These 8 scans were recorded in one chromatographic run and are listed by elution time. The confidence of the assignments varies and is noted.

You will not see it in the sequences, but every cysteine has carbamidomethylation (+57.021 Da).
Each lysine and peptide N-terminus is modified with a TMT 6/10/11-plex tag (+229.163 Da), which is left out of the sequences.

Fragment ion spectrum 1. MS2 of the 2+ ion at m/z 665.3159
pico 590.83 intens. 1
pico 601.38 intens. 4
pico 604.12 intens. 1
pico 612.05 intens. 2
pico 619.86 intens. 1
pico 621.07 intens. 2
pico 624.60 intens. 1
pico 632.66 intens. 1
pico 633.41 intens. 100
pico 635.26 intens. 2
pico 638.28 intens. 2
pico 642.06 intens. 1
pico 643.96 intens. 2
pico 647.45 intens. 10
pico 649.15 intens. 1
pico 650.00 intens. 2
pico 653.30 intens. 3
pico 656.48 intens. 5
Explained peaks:
mz,ion
656.48,p-18^2+
Best candidate: CQGTFQGM(ox)R
Reliability: 60%
Alternative assignments: none in contention

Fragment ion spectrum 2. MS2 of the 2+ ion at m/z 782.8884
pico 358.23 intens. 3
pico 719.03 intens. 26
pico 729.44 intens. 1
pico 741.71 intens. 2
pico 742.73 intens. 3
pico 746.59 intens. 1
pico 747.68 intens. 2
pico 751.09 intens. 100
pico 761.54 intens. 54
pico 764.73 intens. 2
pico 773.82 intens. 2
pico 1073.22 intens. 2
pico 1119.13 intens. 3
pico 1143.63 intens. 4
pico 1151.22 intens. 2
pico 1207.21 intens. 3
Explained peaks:
mz,ion
1207.21,y11
358.23,b1
773.82,p-18^2+
1073.22,b8
Best candidate: QPAEM(ox)AAELGM(ox)R
Reliability: 60%
Alternative assignments: none in contention

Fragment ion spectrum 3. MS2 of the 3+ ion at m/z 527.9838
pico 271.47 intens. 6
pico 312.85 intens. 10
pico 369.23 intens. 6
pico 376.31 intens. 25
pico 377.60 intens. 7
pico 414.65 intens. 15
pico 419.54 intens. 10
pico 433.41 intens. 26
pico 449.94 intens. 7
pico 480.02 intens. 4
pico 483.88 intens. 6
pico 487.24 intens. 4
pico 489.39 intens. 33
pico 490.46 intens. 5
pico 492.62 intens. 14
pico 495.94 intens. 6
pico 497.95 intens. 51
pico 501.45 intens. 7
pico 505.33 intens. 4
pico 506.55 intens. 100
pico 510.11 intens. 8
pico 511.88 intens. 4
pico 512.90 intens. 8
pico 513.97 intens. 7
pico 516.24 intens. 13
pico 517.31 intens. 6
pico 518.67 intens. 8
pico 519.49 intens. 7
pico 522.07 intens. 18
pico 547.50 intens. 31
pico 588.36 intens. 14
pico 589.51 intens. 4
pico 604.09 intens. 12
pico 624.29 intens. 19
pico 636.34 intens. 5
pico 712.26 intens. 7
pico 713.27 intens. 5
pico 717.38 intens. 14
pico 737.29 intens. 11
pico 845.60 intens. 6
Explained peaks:
mz,ion
497.95,b6^2+
489.39,y2
547.50,b7^2+
433.41,b5^2+
376.31,y1
624.29,b3
522.07,p-18^3+
588.36,y3
717.38,y4
604.09,b8^2+ or y8-18^2+
737.29,b4
312.85,b3^2+
369.23,b4^2+
845.60,y5
490.46,y2 iso1
487.24,b2
589.51,y3 iso1
480.02,y6^2+
Best candidate: QEHIQEVLK
Reliability: 99%
Alternative assignments: none in contention
Explained intensity: 53% | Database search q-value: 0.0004 | Protein: Dedicator of cytokinesis protein 4 (DOCK4, Q8N1I0) | Position in protein: 695-703

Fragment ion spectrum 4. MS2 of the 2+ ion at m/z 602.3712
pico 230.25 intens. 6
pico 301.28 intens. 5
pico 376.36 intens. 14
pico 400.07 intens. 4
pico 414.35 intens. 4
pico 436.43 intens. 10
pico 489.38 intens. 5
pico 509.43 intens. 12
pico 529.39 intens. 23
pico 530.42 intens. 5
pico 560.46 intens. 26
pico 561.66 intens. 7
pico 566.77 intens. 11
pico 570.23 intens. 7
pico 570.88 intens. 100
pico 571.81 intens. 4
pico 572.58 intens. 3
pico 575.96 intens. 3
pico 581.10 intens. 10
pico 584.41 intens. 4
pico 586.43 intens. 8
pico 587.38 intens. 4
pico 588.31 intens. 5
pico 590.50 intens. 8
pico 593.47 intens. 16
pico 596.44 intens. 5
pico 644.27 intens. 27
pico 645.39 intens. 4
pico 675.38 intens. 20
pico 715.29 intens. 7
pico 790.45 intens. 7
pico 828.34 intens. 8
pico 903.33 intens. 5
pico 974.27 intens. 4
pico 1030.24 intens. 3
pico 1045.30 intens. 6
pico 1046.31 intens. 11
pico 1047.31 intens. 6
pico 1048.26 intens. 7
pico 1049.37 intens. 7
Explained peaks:
mz,ion
644.27,b4
560.46,y3
529.39,b3
675.38,y4
593.47,p-18^2+
376.36,y1
828.34,b6
561.66,y3 iso1
715.29,b5
790.45,y5
489.38,y2
301.28,b1
530.42,b3 iso1
645.39,b4 iso1
414.35,b2
Best candidate: ALDDAIK
Reliability: 99%
Alternative assignments: none in contention
Explained intensity: 41% | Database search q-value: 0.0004 | Protein: Tetratricopeptide repeat protein 28 (TTC28, Q96AY4) | Position in protein: 111-117

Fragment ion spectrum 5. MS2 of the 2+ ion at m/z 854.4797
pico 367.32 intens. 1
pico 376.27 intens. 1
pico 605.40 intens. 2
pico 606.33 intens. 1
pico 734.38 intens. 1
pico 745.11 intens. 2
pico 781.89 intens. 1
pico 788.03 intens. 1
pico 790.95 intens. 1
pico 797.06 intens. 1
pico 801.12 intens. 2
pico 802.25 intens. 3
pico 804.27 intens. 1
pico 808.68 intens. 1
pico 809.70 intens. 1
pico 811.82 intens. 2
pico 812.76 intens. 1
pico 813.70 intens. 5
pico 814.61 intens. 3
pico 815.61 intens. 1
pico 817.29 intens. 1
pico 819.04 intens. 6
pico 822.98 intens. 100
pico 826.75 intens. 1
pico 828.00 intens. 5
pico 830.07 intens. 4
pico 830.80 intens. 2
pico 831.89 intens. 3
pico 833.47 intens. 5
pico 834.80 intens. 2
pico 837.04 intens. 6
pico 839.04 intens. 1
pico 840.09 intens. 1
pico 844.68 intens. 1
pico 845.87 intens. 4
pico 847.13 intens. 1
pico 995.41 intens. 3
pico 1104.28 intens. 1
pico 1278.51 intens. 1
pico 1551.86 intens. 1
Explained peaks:
mz,ion
833.47,a5
605.40,y4
Best candidate: HSM(ox)LFIEASAK
Reliability: 90%
Alternative assignments: none in contention
Explained intensity: 4% | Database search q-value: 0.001 | Protein: Ras-related protein Rab-18 (RAB18, Q9NP72) | Position in protein: 143-153

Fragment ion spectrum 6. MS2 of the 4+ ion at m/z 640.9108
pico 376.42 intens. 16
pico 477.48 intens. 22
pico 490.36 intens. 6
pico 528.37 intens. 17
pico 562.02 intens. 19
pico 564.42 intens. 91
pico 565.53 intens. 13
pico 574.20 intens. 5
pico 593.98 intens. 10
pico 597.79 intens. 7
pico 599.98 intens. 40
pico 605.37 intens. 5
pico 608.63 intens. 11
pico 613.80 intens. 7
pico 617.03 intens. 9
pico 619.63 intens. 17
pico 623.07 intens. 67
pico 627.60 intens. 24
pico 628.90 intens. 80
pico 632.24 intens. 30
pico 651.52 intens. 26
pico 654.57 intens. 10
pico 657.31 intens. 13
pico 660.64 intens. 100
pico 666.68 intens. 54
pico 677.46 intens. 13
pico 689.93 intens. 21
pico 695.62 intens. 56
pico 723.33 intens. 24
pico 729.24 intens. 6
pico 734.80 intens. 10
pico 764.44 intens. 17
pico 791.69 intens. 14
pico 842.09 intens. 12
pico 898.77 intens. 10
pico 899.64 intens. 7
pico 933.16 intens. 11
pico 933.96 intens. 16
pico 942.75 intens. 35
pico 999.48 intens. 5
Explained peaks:
mz,ion
564.42,y3
628.90,b11^3+
666.68,b12^3+
599.98,b10^3+
942.75,b11^2+
627.60,b5^2+
477.48,y2
562.02,b9^3+
528.37,b8^3+
764.44,y5
376.42,y1
791.69,b8^2+
565.53,y3 iso1
677.46,y4
842.09,b9^2+
734.80,b7^2+
654.57,y10^2+
729.24,b14^3+
999.48,b12^2+
Best candidate: KKPIVTINTNSISTK
Reliability: 99%
Alternative assignments: none in contention
Explained intensity: 52% | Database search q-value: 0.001 | Protein: Zinc finger MYM-type protein 4 (ZMYM4, Q5VZL5) | Position in protein: 429-443

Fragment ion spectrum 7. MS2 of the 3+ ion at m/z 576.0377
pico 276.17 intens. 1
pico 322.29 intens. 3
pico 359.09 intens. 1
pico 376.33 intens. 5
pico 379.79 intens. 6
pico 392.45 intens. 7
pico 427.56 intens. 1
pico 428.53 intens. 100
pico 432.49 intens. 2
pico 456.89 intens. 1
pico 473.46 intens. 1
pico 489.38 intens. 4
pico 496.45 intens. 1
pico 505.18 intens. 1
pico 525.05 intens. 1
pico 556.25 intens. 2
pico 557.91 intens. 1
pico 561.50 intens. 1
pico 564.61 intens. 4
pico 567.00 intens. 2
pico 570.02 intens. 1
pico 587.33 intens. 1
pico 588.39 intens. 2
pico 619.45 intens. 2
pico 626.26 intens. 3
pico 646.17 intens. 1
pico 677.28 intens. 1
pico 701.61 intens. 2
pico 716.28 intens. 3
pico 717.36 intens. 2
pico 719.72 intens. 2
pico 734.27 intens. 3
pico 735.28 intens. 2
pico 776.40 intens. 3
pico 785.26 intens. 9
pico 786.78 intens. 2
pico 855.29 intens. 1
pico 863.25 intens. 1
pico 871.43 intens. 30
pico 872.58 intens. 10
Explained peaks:
mz,ion
776.40,b7^2+
Best candidate: KEFFAKLR
Reliability: 90%
Alternative assignments: none in contention
Explained intensity: 1% | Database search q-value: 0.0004 | Protein: FAST kinase domain-containing protein 1, mitochondrial (FASTKD1, Q53R41) | Position in protein: 393-400

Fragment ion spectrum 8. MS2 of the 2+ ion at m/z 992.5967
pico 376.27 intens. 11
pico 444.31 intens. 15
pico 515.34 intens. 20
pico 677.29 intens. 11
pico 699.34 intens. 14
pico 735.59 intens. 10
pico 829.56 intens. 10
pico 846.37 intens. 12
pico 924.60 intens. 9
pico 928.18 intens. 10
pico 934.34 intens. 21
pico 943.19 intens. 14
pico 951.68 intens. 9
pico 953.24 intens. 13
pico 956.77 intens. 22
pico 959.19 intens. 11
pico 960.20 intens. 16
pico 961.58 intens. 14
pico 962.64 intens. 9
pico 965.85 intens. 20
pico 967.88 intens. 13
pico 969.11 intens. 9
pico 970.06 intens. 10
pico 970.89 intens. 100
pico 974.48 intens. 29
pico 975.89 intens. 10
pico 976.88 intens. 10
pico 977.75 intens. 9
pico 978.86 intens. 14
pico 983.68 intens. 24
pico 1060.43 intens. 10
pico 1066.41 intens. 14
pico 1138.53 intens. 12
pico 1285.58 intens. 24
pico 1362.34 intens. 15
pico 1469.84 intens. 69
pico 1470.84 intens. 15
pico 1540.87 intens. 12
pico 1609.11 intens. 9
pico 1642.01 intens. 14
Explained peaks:
mz,ion
1469.84,y11
983.68,p-18^2+
515.34,b3
1470.84,y11 iso1
444.31,b2
1642.01,y13
699.34,b5
1540.87,y12
1138.53,b9
846.37,y5
376.27,y1
735.59,y11^2+
829.56,y5-17
924.60,b7
Best candidate: LTAPSPQTIQQTLK
Reliability: 99%
Alternative assignments: none in contention
Explained intensity: 36% | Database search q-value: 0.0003 | Protein: Guanylate cyclase soluble subunit alpha-2 (GUCY1A2, P33402) | Position in protein: 97-110

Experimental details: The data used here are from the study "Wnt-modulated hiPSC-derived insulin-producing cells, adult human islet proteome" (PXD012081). Organism of origin: Homo sapiens. Recorded for this sample: run type: fraction series; material: hiPSC-derived pancreatic endocrine cells and adult pancreatic islets (mixed in TMT pool); extract: basic pH reversed-phase peptide fraction. Proteins were subjected to digestion with trypsin. The fragmentation method was CID, and the measurements were made on Orbitrap Fusion. Fragment tolerance: 0.5 m/z.